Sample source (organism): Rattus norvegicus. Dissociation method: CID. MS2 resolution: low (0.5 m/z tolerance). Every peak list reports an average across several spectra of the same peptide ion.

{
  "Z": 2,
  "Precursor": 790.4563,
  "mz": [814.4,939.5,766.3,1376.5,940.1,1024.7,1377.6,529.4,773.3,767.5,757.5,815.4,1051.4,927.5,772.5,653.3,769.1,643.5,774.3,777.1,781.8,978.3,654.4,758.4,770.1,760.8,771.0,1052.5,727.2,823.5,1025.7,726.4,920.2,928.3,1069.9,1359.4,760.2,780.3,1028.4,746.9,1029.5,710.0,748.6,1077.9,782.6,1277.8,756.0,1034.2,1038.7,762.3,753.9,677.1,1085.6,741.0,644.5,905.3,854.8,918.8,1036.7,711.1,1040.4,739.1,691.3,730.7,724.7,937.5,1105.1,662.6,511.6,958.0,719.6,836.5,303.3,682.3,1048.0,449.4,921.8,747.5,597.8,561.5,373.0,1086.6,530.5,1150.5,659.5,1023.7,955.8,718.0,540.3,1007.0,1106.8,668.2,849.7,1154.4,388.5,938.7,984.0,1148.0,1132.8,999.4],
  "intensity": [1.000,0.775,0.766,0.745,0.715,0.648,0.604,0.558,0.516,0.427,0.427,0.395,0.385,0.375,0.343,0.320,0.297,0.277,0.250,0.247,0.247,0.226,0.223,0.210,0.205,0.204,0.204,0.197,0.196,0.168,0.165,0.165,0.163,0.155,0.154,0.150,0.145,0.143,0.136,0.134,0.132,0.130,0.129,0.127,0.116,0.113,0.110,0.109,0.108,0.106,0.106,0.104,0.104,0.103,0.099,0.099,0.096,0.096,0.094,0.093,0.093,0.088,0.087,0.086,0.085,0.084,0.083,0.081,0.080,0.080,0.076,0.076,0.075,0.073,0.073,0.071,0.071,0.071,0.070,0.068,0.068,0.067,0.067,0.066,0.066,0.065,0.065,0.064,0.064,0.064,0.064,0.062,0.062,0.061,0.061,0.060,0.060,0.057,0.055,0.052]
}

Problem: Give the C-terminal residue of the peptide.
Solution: Lysine (K)

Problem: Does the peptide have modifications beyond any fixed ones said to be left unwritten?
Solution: No, nothing to report.

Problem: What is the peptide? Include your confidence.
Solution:
#1 IALELLIGNNPEVGK, high, 99%

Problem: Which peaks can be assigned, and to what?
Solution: 303.3 = y3; 529.4 = y5; 643.5 = y6; 757.5 = y7; 814.4 = y8; 927.5 = y9; 1040.4 = y10; 540.3 = b5; 653.3 = b6; 766.3 = b7; 823.5 = b8; 937.5 = b9; 1051.4 = b10; 1277.8 = b12; 748.6 = b7-H2O; 530.5 = y5 M+1; 644.5 = y6 M+1; 758.4 = y7 M+1; 815.4 = y8 M+1; 1052.5 = b10 M+1

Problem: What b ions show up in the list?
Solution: b5, b6, b7, b8, b9, b10 and b12.

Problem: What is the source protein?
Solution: Protein-glutamine gamma-glutamyltransferase K (Tgm1, P23606), residues 171 to 185.

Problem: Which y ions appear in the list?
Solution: y3, y5, y6, y7, y8, y9 and y10.